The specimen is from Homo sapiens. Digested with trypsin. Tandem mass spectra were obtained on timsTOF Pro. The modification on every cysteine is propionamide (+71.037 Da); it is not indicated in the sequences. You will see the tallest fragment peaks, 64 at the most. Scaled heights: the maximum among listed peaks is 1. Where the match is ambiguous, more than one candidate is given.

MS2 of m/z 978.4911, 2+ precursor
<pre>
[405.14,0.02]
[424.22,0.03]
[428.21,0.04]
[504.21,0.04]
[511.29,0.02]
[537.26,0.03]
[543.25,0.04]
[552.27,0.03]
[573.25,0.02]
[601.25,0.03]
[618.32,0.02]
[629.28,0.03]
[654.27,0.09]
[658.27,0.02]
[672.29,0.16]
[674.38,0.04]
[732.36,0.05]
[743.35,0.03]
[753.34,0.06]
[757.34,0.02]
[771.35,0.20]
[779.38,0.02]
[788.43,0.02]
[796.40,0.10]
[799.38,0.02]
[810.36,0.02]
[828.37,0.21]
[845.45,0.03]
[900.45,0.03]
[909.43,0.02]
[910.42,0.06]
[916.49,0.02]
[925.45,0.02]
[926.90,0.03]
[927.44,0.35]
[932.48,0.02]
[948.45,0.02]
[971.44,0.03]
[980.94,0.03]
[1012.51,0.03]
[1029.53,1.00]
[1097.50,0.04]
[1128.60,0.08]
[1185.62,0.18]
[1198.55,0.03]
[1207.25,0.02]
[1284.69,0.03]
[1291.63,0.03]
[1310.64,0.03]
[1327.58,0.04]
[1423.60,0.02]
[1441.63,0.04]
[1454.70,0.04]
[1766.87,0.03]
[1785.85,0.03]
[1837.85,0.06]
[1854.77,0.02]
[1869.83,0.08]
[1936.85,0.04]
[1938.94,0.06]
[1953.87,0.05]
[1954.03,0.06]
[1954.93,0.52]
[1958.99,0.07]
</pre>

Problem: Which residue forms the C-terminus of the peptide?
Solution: Arginine, written R.

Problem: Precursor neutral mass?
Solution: Multiplying (m/z − 1.00728) by 2 gives a neutral mass of 1954.968 Da.

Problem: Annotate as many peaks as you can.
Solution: y6 (674.38), y7 (788.43), y9 (932.48), y10 (1029.53), y11 (1128.60), y12 (1185.62), y13 (1284.69), y17 (1785.85), b4 (428.21), b5 (543.25), b6 (672.29), b7 (771.35), b8 (828.37), b9 (927.44), y10-NH3 (1012.51), b6-H2O (654.27), b7-H2O (753.34), b8-H2O (810.36), b9-H2O (909.43), b9-NH3 (910.42), a7 (743.35)

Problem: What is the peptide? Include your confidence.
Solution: AVQEDEVGVPGSNSADLLR (99%)

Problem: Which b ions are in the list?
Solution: b4, b5, b6, b7, b8 and b9.

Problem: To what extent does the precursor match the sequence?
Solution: By calculation the m/z is 978.4871, which means an error of +4.1 ppm.